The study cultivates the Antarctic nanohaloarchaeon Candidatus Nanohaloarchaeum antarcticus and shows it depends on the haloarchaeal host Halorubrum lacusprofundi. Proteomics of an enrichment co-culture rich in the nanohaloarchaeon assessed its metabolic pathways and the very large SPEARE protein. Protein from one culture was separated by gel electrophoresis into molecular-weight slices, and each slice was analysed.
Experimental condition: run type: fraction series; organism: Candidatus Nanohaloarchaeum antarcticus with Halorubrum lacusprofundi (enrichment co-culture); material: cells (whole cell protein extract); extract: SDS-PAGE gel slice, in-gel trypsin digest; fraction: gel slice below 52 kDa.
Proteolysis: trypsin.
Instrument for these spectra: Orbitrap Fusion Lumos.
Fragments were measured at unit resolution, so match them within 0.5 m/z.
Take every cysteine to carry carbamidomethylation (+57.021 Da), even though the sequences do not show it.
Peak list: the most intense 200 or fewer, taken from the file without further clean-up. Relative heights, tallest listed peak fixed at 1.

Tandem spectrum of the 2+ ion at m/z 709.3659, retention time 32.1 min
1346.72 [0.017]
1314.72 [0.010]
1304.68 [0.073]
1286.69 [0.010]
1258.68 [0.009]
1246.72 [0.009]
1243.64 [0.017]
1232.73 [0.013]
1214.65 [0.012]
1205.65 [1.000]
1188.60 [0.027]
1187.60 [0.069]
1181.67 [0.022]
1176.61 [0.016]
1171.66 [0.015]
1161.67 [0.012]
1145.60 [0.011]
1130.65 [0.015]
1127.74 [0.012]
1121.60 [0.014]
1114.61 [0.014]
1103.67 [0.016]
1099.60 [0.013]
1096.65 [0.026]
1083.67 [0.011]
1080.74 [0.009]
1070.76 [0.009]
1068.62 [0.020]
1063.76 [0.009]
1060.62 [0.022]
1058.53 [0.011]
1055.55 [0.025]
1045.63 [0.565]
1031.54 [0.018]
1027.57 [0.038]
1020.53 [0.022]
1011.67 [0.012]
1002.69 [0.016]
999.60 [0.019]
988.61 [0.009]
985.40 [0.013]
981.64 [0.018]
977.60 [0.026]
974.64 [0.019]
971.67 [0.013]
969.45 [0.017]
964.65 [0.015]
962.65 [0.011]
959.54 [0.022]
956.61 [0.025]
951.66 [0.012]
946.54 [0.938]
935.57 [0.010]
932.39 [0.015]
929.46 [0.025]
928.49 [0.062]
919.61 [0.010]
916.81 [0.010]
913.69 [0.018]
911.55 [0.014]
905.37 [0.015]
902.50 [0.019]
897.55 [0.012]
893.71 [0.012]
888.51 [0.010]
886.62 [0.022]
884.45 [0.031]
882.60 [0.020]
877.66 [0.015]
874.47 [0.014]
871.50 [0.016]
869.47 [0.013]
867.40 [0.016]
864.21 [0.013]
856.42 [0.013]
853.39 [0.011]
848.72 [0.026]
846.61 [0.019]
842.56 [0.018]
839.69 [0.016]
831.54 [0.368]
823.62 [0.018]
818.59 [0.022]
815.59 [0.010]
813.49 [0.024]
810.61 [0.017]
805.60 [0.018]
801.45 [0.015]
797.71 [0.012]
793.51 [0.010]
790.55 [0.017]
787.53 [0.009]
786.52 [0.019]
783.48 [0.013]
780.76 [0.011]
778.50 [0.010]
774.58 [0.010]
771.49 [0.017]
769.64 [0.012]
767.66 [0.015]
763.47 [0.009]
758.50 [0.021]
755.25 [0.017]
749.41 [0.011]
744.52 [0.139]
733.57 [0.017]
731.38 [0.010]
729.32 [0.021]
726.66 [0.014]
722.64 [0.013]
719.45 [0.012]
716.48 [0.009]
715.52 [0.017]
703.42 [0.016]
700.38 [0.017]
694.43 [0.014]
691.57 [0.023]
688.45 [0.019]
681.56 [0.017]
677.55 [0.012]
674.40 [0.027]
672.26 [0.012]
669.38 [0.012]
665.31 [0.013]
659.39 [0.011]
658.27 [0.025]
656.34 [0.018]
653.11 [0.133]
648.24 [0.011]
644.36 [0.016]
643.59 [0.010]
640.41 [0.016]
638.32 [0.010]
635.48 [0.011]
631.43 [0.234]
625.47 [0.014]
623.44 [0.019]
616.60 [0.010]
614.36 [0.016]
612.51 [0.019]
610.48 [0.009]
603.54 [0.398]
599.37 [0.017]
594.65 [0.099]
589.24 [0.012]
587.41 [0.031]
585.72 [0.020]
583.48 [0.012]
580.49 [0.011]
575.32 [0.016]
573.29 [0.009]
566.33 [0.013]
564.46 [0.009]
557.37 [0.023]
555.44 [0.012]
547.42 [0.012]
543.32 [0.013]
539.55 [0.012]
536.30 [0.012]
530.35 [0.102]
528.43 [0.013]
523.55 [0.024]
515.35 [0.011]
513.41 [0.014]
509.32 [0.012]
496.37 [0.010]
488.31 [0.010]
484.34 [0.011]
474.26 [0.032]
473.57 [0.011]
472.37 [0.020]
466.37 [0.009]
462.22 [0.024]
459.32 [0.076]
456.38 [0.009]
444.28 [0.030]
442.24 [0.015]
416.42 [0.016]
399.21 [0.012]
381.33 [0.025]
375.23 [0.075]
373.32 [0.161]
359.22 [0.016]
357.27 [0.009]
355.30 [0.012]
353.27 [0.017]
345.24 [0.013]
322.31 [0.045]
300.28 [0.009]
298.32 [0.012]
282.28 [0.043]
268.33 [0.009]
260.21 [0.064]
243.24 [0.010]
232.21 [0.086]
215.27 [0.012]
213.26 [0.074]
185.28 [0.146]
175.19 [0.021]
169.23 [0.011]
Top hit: IVCVDSLTAHFR
Confidence in the match: 99%
Modified residues: only the fixed ones
Chemical formula: C62H100N18O18S
Calculated mass: 1416.7184 Da
Backbone bonds with an ion: 11 of 11
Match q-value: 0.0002
Neutral mass: 1416.717 Da
Labelled peaks:
  1205.65 y10
  946.54 y8
  1045.63 y9
  603.54 y10(2+)
  831.54 y7
  631.43 y5
  373.32 b3
  185.28 a2
  744.52 y6
  653.11 y11(2+)
  530.35 y4
  594.65 y10-H2O(2+)
  459.32 y3
  213.26 b2
  1304.68 y11
  1187.60 y10-H2O
  928.49 y8-H2O
  322.31 y2
  1027.57 y9-H2O
  587.41 b5
  444.28 a4
  674.40 b6
  1096.65 b10
  523.55 y9(2+)
  813.49 y7-H2O
  959.54 b9
  175.19 y1
  472.37 b4